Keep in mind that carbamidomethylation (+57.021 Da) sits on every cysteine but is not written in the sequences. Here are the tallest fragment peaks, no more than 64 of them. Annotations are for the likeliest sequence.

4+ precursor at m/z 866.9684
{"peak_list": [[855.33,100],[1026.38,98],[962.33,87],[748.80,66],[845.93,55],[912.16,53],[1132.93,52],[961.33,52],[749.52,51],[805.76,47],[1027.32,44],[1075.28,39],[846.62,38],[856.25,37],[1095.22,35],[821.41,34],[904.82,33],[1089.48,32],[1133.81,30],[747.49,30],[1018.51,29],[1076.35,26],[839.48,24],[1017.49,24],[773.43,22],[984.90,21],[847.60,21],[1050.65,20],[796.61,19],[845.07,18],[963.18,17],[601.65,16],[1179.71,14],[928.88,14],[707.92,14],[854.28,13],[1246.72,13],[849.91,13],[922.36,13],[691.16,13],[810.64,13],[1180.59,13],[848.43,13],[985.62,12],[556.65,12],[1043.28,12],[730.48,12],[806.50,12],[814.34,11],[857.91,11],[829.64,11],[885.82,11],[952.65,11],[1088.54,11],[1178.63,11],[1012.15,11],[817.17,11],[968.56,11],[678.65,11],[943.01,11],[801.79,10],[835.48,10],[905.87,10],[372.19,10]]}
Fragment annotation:
b10++: 601.65
b12++: 707.92
b6: 747.49
b7: 846.62
b7 isotope: 847.60
y15++: 855.33
y16++: 904.82
b16++: 928.88
y17++: 962.33
y18++: 1026.38
b9: 1088.54
y20++: 1132.93
Likeliest peptide: YKNEIVVQNINVQDVVIPASESRPEQIVQR
Reliability: fairly high
Mods: none; Molecular formula: C151H250N44O49; Calculated mass: 3463.8423 Da; Bond coverage: 9 of 29; Protein match: KOW domain-containing protein (Tb03.30P12.320, Q57ZE0); Neutral mass: 3463.844 Da; Stretches of unproven order: Y1-V6, Q8-N9, N11-V12, I17-R30

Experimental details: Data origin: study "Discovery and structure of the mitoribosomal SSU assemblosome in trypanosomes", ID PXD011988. Organism: Trypanosoma brucei brucei TREU927. Sample details: strain: TREU927; material: affinity-purified mitoribosomal small subunit assembly intermediate. Cleavage enzyme: trypsin. The experiment used LTQ Orbitrap Elite as its mass spectrometer. Low-resolution MS/MS; allow 0.5 m/z on fragment masses.